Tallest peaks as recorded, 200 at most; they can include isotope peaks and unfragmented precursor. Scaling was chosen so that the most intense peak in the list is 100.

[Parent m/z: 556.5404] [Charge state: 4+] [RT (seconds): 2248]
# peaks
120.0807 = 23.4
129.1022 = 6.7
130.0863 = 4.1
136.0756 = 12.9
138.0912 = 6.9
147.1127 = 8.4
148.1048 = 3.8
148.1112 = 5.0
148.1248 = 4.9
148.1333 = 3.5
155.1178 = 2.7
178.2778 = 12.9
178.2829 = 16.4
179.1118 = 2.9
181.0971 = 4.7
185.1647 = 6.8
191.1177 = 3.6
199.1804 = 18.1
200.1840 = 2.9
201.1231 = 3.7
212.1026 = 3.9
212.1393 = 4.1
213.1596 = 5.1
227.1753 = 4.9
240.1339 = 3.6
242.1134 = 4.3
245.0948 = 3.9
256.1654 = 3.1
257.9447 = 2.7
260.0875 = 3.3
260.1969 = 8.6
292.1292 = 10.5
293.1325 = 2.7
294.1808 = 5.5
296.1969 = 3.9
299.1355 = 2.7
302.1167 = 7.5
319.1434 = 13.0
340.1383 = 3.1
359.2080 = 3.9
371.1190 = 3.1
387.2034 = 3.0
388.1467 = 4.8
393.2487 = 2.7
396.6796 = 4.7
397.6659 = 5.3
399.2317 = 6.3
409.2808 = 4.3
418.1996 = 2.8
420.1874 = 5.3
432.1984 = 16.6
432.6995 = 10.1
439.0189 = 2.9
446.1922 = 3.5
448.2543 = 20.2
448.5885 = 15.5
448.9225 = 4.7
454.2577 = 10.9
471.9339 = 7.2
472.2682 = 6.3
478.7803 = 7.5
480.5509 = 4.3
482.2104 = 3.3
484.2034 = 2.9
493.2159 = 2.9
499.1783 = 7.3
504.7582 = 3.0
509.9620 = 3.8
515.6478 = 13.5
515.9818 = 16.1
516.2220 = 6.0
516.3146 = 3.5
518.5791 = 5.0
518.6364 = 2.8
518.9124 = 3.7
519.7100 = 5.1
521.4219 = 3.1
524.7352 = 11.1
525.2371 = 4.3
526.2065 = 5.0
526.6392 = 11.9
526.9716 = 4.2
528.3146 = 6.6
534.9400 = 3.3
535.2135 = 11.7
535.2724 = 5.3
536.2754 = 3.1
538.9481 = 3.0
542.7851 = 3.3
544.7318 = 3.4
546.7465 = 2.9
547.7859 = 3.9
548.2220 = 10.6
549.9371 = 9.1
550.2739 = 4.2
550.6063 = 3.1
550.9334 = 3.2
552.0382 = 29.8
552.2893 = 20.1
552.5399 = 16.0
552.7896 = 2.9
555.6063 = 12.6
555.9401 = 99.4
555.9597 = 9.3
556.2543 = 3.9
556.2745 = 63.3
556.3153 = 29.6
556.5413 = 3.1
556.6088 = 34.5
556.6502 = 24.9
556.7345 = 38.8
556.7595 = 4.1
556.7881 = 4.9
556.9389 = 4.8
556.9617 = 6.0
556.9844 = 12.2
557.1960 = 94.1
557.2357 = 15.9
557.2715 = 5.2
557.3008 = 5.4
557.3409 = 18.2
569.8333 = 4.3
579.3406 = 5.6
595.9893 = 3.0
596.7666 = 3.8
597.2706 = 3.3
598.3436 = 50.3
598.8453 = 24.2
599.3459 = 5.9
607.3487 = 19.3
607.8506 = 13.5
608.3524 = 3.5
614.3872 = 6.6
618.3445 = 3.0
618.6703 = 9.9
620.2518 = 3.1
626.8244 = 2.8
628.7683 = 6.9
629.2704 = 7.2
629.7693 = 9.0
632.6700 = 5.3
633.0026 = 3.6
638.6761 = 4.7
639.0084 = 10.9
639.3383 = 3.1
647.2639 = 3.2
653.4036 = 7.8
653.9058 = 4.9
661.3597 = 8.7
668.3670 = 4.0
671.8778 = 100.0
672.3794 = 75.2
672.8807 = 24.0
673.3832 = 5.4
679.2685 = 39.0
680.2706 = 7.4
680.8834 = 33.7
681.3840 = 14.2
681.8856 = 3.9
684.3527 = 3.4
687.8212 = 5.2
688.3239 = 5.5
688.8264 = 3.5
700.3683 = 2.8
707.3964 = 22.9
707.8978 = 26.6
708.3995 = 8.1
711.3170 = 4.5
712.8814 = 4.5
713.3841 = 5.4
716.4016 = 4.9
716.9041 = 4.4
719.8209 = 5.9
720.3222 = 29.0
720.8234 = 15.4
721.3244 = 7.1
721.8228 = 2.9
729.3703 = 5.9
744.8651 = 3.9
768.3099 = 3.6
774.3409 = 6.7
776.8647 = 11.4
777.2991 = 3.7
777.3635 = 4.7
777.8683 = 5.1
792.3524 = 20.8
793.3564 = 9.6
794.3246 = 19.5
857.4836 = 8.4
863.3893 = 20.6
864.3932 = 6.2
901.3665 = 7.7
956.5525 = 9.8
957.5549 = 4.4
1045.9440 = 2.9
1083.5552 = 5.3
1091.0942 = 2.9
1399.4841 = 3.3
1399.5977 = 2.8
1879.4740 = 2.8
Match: YQQSGDLAFGTVVSGRPAEIK
Match probability: 0.99
PTMs: none
Chemical formula: C98H155N27O32
Precursor mass error: -0.3 ppm
Peak identities:
y1: 147.11
y2: 260.20
y8: 857.48
y9: 956.55
y9^2: 478.78
y10^2: 528.31
y12^2: 607.35
y13^2: 680.88
y13^3: 454.26
y14^2: 716.40
b2: 292.13
b3: 420.19
b6: 679.27
b7: 792.35
b8: 863.39
y1-H2O: 129.10
y1-NH3: 130.09
y11-H2O^2: 569.83
y12-H2O^2: 598.34
y13-H2O^2: 671.88
y14-H2O^2: 707.40
b7-H2O: 774.34
p-H2O^4: 552.04
p-NH3^4: 552.29
p^4: 556.54
TV internal: 201.12
SGD internal: 260.09
QSGD internal: 388.15
immonium F: 120.08
immonium Y: 136.08
b2 M+1: 293.13
p-NH3^4 M+1: 552.54
p-NH3^4 M+2: 552.79
y12-H2O^2 M+1: 598.85
y12-H2O^2 M+2: 599.35
y12^2 M+1: 607.85
y12^2 M+2: 608.35
y13-H2O^2 M+1: 672.38
y13-H2O^2 M+2: 672.88
y13-H2O^2 M+3: 673.38
b6 M+1: 680.27
y13^2 M+1: 681.38
y13^2 M+2: 681.89
y14-H2O^2 M+1: 707.90
y14-H2O^2 M+2: 708.40
y14^2 M+1: 716.90
b7 M+1: 793.36
b8 M+1: 864.39
y9 M+1: 957.55

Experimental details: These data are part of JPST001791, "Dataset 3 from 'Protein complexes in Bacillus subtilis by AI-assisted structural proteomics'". Sample source (organism): Bacillus subtilis subsp. subtilis str. 168. Sample conditions: strain: 168; material: cells, soluble proteome; treatment: in-cell crosslinking with DSSO; extract: crosslinked peptides enriched by cation exchange and size exclusion chromatography. Cleavage enzyme: trypsin. The data come from Orbitrap Fusion Lumos.